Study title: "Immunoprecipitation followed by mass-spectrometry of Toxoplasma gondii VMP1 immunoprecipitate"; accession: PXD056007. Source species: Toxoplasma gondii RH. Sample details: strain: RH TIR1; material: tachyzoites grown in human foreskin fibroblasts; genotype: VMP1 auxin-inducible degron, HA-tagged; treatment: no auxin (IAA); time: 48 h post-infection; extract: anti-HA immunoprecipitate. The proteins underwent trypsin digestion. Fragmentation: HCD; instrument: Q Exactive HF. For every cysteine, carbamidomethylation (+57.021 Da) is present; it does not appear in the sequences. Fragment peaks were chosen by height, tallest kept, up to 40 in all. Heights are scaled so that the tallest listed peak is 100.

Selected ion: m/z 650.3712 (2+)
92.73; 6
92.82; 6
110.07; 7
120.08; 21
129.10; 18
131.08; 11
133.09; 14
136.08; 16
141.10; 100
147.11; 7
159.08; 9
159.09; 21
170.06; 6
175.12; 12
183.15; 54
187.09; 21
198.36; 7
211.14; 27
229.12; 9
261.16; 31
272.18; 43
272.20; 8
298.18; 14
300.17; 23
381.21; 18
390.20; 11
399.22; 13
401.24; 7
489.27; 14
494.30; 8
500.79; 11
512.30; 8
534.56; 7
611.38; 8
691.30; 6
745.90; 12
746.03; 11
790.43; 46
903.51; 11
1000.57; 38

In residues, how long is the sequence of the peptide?
Peptide length = 11 residues.

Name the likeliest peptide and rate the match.
IWPISTIVENK [0.98]

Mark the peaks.
790.43 y7, 272.18 a2, 1000.57 y9, 261.16 y2, 300.17 b2, 159.09 Imm-W, 129.10 y1-H2O, 298.18 internal-PIS, 489.27 y4, 399.22 internal-PIST, 500.79 y9(2+), 390.20 y3, 903.51 y8, 611.38 internal-PISTIV, 401.24 internal-STIV, 147.11 y1

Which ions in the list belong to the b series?
b2.

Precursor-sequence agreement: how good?
Theoretical m/z 650.3690; mass error +3.4 ppm.